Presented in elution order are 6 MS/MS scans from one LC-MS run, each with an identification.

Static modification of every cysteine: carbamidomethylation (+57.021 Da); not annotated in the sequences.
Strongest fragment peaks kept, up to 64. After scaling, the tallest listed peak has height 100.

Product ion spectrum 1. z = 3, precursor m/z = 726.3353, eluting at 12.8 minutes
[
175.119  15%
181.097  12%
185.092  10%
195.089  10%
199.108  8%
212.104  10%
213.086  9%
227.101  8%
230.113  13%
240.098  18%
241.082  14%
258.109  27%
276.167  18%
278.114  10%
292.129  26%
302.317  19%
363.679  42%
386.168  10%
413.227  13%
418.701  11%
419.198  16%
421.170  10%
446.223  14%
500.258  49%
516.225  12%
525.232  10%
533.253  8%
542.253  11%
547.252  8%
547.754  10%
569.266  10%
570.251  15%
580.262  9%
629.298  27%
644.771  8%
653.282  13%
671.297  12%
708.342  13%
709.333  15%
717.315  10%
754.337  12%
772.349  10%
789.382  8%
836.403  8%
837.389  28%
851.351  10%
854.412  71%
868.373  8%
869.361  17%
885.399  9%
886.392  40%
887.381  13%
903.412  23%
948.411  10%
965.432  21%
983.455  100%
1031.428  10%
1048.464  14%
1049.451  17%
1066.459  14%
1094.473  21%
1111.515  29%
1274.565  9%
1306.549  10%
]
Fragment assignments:
175.119 → y1
276.167 → y2
413.227 → y3
500.258 → y4
629.298 → y5
363.679 → y6^2
854.412 → y7
983.455 → y8
1111.515 → y9
1274.565 → y10
230.113 → b2
789.382 → b7
903.412 → b8
708.342 → y6-18
709.333 → y6-17
836.403 → y7-18
837.389 → y7-17
418.701 → y7-18^2
419.198 → y7-17^2
965.432 → y8-18
1094.473 → y9-17
547.252 → y9-18^2
547.754 → y9-17^2
212.104 → b2-18
213.086 → b2-17
569.266 → b5-18
570.251 → b5-17
671.297 → b6-17
772.349 → b7-17
885.399 → b8-18
886.392 → b8-17
1048.464 → b9-18
1049.451 → b9-17
525.232 → b9-17^2
1306.549 → b11-17
653.282 → b11-18^2
717.315 → b12-18^2
199.108 → PE-28 internal
227.101 → PE internal
240.098 → QE-18 internal
258.109 → QE internal
278.114 → NY internal
292.129 → YQ internal
386.168 → QEQ internal
421.170 → YQE internal
446.223 → KDTT internal
Call: QTNKDTTNYQEQPESHTR - very high
Modified residues: none | Neutral mass: 2175.984 Da

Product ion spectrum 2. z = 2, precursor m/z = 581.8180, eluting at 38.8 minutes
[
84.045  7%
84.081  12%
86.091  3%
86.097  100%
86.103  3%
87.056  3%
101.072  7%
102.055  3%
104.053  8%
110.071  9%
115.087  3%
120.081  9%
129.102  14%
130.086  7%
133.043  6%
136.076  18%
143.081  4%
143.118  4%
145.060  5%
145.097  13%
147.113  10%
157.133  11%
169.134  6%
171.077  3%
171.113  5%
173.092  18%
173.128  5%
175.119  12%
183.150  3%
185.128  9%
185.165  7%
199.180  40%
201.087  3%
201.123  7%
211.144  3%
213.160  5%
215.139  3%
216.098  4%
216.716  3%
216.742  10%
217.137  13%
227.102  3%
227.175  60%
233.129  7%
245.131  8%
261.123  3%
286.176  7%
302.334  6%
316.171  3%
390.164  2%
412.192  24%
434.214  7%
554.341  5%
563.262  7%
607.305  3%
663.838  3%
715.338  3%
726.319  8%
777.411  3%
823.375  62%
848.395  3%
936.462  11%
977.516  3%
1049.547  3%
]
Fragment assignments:
175.119 → y1
434.214 → y4
563.262 → y5
726.319 → y6
823.375 → y7
412.192 → y7^2
936.462 → y8
1049.547 → y9
227.175 → b2
199.180 → a2
173.092 → EA-28 internal
183.150 → IP-28 internal
201.087 → EA internal
211.144 → IP internal
233.129 → PY-28 internal
261.123 → PY internal
390.164 → PYE internal
84.045 → imm E-18
86.097 → imm L/I
102.055 → imm E
104.053 → imm M
136.076 → imm Y
Call: ILIPYEAGMR - very high
Modified residues: none | Organism: Giardia duodenalis | Neutral mass: 1161.621 Da

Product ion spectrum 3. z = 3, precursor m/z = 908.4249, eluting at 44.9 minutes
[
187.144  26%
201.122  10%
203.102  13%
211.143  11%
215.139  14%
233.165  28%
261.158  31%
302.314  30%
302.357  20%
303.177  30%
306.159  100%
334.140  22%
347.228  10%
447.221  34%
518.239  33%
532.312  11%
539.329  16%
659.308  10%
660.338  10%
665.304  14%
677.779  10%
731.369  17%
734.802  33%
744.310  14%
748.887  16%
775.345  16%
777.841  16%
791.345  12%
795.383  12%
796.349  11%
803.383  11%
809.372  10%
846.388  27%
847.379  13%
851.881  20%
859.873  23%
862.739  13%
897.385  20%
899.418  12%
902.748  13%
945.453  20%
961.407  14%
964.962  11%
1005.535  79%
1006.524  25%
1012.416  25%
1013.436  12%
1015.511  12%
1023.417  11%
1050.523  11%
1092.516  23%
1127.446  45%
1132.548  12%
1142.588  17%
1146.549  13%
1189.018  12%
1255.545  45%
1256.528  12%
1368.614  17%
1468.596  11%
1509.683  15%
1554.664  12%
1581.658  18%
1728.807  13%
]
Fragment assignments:
347.228 → y3
795.383 → y7
1005.535 → y9
1142.588 → y10
862.739 → y23^3
775.345 → b7
846.388 → b8
961.407 → b9
677.779 → b12^2
1468.596 → b13
734.802 → b13^2
1581.658 → b14
791.345 → b14^2
859.873 → b15^2
1189.018 → b21^2
902.748 → prec-17^3
334.140 → ADF internal
447.221 → LADF internal
659.308 → PIMTTD internal
Call: HGDQSHLADFMDNIHPIMTTDSLK - high
Modified residues: none | Neutral mass: 2722.253 Da

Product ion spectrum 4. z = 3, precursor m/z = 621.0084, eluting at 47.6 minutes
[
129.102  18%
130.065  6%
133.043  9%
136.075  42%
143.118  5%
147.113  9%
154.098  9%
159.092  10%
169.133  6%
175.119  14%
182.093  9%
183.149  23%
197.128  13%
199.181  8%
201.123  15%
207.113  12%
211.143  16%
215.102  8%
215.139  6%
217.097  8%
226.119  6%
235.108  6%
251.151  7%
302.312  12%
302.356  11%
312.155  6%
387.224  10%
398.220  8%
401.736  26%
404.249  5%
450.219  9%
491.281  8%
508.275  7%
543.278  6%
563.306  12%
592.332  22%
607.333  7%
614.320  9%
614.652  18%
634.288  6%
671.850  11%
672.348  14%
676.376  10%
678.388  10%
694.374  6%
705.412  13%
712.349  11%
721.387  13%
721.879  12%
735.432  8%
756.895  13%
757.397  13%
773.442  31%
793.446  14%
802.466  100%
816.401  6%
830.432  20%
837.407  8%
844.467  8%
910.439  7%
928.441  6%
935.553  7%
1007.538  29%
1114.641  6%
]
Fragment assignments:
147.113 → y1
404.249 → y4
491.281 → y5
592.332 → y6
705.412 → y7
802.466 → y8
401.736 → y8^2
1114.641 → y12
634.288 → b6
129.102 → y1-18
387.224 → y4-17
543.278 → PLTSGS internal
Call: STTVNMIAGAIPLTSGSIK - high
Modified residues: none | Organism: Giardia duodenalis | Neutral mass: 1860.003 Da
Probably co-isolated: IHFPLCSYAPIISSEK/3 at m/z 621.32, with b2 251.151, b3 398.220, y4 450.219, y5 563.306, y7 773.442, y9 1007.538

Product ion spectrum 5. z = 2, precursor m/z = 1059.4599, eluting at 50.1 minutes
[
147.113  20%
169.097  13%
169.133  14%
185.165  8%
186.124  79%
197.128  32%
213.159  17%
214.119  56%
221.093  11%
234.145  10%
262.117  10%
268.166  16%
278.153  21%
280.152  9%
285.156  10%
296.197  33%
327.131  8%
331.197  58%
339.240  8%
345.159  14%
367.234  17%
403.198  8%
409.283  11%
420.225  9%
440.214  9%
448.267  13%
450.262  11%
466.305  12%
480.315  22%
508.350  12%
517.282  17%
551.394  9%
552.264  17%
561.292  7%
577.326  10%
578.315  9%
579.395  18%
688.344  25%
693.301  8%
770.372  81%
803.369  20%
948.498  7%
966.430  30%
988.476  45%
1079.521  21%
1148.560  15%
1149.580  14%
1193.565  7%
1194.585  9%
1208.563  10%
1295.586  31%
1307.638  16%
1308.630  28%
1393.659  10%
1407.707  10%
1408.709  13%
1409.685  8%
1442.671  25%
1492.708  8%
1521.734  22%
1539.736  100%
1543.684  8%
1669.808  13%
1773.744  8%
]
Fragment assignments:
147.113 → y1
234.145 → y2
331.197 → y3
517.282 → y4
688.344 → y6
803.369 → y7
966.430 → y8
1079.521 → y9
1208.563 → y10
1295.586 → y11
1442.671 → y12
1543.684 → y13
1773.744 → y15
214.119 → b2
345.159 → b3
186.124 → a2
Call: NVMDDTFSELYDGNWPSK - very high
Modified residues: none | Neutral mass: 2116.905 Da

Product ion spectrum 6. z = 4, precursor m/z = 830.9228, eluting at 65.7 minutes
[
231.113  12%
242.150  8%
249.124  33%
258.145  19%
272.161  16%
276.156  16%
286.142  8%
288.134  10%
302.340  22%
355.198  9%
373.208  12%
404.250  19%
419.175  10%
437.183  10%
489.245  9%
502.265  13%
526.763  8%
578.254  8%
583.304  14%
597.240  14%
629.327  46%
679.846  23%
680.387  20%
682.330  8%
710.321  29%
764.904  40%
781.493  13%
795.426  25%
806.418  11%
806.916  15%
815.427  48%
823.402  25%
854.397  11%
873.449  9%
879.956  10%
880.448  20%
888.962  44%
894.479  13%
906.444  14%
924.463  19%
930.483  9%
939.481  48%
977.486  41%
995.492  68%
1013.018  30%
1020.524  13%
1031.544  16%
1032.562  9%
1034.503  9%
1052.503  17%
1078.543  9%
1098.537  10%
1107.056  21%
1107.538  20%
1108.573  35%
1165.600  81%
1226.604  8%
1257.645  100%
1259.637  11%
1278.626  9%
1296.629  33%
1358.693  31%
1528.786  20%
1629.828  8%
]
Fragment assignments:
276.156 → y2
404.250 → y3
680.387 → y5
795.426 → y6
894.479 → y7
1031.544 → y8
1257.645 → y10
629.327 → y10^2
1358.693 → y11
679.846 → y11^2
1528.786 → y13
764.904 → y13^2
1629.828 → y14
815.427 → y14^2
888.962 → y15^2
939.481 → y16^2
1013.018 → y17^2
1078.543 → y18^2
1107.056 → y19^2
597.240 → b5
710.321 → b6
823.402 → b7
924.463 → b8
995.492 → b9
1108.573 → b10
1165.600 → b11
583.304 → b11^2
1296.629 → b12
258.145 → y2-18
806.418 → y14-18^2
806.916 → y14-17^2
879.956 → y15-18^2
880.448 → y15-17^2
930.483 → y16-18^2
1098.537 → y19-17^2
906.444 → b8-18
977.486 → b9-18
489.245 → b9-18^2
1278.626 → b12-18
682.330 → a6
231.113 → FT-18 internal
242.150 → AIG internal
249.124 → FT internal
272.161 → TGL internal
288.134 → TW internal
373.208 → TGLT internal
437.183 → GMFT internal
578.254 → PEHVD internal
Call: GTWDHILTAIGMFTFTGLTPEHVDYLKEK - very high
Modified residues: none | Neutral mass: 3319.662 Da

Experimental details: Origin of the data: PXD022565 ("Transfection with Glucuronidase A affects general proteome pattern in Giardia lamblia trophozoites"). organism=Giardia duodenalis assemblage B. Experimental condition: strain: WBC6; material: trophozoites; genotype: wild type (untransfected); medium: modified TYI-S-33. Digestion enzyme: trypsin. Fragmentation was carried out by HCD, with Q Exactive HF as the instrument.